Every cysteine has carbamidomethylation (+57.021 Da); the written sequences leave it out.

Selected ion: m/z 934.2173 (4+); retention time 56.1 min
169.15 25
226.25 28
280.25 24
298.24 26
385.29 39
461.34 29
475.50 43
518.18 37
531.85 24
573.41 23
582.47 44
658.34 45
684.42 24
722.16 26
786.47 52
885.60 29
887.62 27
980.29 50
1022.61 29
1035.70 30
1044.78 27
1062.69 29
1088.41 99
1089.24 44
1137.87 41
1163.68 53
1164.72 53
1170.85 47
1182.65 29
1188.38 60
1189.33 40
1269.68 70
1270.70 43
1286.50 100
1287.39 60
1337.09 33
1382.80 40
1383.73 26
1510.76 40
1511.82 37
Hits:
1. KPPVFDQHLTPVTVSEGEYVQLSCHVQGSEPIR (confidence 90%)
PTMs: only the fixed ones; Theoretical neutral mass: 3732.8570 Da; Matched intensity: 73%; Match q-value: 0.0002; Protein match: Titin (TTN, Q8WZ42); Organism: Homo sapiens; Precursor neutral mass: 3732.840 Da
Fragment matches: 1286.50: y23++; 1088.41: y19++; 1269.68: y11+; 1188.38: y21++; 1163.68: b10+; 786.47: y7+; 980.29: y17++; 658.34: y6+; 582.47: b10++; 1270.70: y11+ isotope; 475.50: b8++; 1137.87: y20++; 1382.80: y12+; 1510.76: y13+; 385.29: y3+; 1511.82: y13+ isotope; 1337.09: y24++; 1182.65: y10+; 885.60: y8+; 1062.69: b9+; 1022.61: y9+; 226.25: b2+; 1044.78: y18++; 1383.73: y12+ isotope; 722.16: b13-H2O++; 684.42: b6+; 531.85: b9++; 573.41: b10-H2O++

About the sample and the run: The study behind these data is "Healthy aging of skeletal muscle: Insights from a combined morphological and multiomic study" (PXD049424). The sample material stems from Homo sapiens. Conditions of this sample: material: skeletal muscle biopsy; clinical group: healthy (no neuromuscular disorder); extract: whole tissue protein lysate, tryptic digest. Proteolytic enzyme: trypsin. Fragmentation was carried out by HCD, with Orbitrap Fusion Lumos as the instrument. Low-resolution MS/MS; allow 0.5 m/z on fragment masses.